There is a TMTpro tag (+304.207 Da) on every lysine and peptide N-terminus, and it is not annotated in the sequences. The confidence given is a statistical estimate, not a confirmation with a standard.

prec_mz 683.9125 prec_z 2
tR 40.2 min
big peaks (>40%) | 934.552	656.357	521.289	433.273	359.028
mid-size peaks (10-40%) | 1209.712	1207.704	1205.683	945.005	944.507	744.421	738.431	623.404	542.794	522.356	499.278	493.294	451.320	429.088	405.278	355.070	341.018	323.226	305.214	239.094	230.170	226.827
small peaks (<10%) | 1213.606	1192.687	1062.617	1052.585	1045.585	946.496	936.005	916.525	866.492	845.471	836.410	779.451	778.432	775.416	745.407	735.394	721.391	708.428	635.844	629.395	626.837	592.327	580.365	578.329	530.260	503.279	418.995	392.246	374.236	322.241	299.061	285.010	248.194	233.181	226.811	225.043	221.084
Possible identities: {"QPVDTAK": "95%"}
Modifications: only the fixed ones; Molecular formula: C48[13C]14H105N11[15N]4O18; Mass error: -0.6 ppm; Explained intensity: 37%; Cleavages seen: 5 of 6; Order taken from the database: P2-V3
Ions assigned: 451.320 [y1+ +K]; 522.356 [y2+ +A]; 623.404 [y3+ +T]; 738.431 [y4+ +D]; 934.552 [y6+ +PV]; 433.273 [b1+ +Q]; 629.395 [b3+ +PV]; 744.421 [b4+ +D]; 845.471 [b5+ +T]; 405.278 [a1+]; 305.214 [tag ion]

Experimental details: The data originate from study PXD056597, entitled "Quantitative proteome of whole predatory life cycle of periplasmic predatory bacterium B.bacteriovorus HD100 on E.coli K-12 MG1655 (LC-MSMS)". Taxon: Bdellovibrio bacteriovorus HD100. Sample details: strain: HD100 and K-12 MG1655; material: cell pellet; genotype: wild type; medium: Ca/HEPES buffer. Digest: trypsin. MS used: Orbitrap Fusion Lumos.